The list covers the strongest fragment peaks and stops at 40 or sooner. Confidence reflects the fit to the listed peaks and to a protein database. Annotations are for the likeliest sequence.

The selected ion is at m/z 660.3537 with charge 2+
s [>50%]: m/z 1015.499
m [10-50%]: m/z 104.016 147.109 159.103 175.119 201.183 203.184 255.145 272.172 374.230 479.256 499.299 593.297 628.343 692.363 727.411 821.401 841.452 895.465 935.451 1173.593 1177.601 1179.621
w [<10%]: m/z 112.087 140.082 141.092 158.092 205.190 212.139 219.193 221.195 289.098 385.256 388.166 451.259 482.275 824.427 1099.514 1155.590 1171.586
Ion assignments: 175.119 is y1 | 272.172 is y2 | 385.256 is y3 | 499.299 is y4 | 628.343 is y5 | 727.411 is y6 | 841.452 is y7 | 479.256 is b1 | 593.297 is b2 | 692.363 is b3 | 821.401 is b4 | 935.451 is b5 | 158.092 is y1-NH3 | 255.145 is y2-NH3 | 482.275 is y4-NH3 | 824.427 is y7-NH3 | 451.259 is a1 | 112.087 is imm(R-NH3)
Likeliest peptide: (itraq8)-C(pam)NVENLPR
Estimated confidence: probable, 90%
Close rivals: -
Calculated monoisotopic mass: 1318.6970 Da | Intensity explained: 46% | Observed mass: 1318.693 Da | Residues the ladder does not order: none

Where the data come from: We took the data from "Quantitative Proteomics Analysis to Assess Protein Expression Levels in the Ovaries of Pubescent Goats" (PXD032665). The material is from Capra hircus. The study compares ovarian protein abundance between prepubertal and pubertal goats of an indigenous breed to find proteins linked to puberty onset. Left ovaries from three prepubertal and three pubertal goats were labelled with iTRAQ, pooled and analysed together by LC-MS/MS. Experimental condition: strain: Anhui white goat; material: ovary; itraq mix: prepubertal and pubertal ovaries. Proteolytic enzyme: trypsin. The spectra were recorded on Q Exactive HF.